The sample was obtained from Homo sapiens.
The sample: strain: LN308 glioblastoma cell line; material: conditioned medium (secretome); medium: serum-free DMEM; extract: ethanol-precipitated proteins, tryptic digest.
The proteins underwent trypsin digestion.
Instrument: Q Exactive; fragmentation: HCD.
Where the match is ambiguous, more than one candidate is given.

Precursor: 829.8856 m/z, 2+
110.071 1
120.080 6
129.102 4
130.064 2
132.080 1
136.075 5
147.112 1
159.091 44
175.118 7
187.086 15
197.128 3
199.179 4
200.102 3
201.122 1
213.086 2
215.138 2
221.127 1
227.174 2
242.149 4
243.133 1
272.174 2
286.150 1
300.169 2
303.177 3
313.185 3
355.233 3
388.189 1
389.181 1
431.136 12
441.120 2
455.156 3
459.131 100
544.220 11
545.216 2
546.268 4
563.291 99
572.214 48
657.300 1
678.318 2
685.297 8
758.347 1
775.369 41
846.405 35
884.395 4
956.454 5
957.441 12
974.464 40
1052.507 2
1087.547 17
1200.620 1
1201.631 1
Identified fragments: {"136.08": "Imm-Y", "159.09": "Imm-W", "175.12": "y1", "199.18": "int. LI-CO", "200.10": "int. QA", "213.09": "int. PD", "227.17": "int. LI", "242.15": "int. IQ", "272.17": "int. WL-CO", "286.15": "y2-NH3", "300.17": "int. WL", "303.18": "y2", "313.19": "int. IQA", "355.23": "int. LIQ", "388.19": "y6²⁺", "389.18": "int. PYQ", "431.14": "a3", "441.12": "b3-H2O", "459.13": "b3", "544.22": "a4", "546.27": "y4-NH3", "563.29": "y4", "572.21": "b4", "657.30": "a5", "678.32": "y5", "685.30": "b5", "758.35": "y6-NH3", "775.37": "y6", "846.41": "y7", "884.40": "b7", "956.45": "y8-H2O", "957.44": "y8-NH3", "974.46": "y8", "1087.55": "y9", "1200.62": "y10", "1201.63": "y10 13C"}
Peptide call: C[Pyro-carbamidomethyl]EWLIQAPDPYQR
ID confidence: likely
Precursor neutral mass: 1657.757 Da